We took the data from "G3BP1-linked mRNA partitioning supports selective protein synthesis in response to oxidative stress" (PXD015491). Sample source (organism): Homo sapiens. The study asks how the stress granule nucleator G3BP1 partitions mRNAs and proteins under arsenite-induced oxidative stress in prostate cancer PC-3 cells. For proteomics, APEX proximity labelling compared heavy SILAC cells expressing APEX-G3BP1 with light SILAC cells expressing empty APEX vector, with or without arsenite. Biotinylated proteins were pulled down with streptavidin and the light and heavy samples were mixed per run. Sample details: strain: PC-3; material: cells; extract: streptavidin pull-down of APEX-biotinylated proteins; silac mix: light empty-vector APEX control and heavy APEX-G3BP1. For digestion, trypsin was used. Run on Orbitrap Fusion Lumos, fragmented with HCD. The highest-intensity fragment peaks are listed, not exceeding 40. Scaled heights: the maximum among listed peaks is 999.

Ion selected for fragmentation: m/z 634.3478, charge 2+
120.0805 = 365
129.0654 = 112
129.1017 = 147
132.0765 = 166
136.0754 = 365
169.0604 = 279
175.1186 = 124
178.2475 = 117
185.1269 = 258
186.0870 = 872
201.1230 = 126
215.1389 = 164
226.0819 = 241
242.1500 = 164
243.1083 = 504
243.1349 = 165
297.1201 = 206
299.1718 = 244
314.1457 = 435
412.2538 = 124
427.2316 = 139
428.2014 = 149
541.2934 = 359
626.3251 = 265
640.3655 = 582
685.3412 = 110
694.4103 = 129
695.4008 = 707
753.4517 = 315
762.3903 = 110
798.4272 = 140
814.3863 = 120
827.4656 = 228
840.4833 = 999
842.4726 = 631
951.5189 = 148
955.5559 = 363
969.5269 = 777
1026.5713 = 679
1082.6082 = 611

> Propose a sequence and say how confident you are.
GQLESIVENIR[Label:13C(6)15N(4)]
Match probability: 99%
Other contenders: none found

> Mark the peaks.
y1+ 185.1269
y3+ 412.2538
y4+ 541.2934
y5+ 640.3655
y6+ 753.4517
y7+ 840.4833
y8+ 969.5269
y9+ 1082.6082
b2+ 186.0870
b3+ 299.1718
y8-H2O+ 951.5189
b2-NH3+ 169.0604
int. SI 201.1230
int. LE-CO 215.1389
int. QL 242.1500
int. LE 243.1349

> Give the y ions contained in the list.
y1, y3, y4, y5, y6, y7, y8 and y9.

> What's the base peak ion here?
Assignment for m/z 840.4833: y7+, i.e. the last 7 residues (SIVENIR), charge 1+.

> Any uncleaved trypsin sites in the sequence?
No missed sites.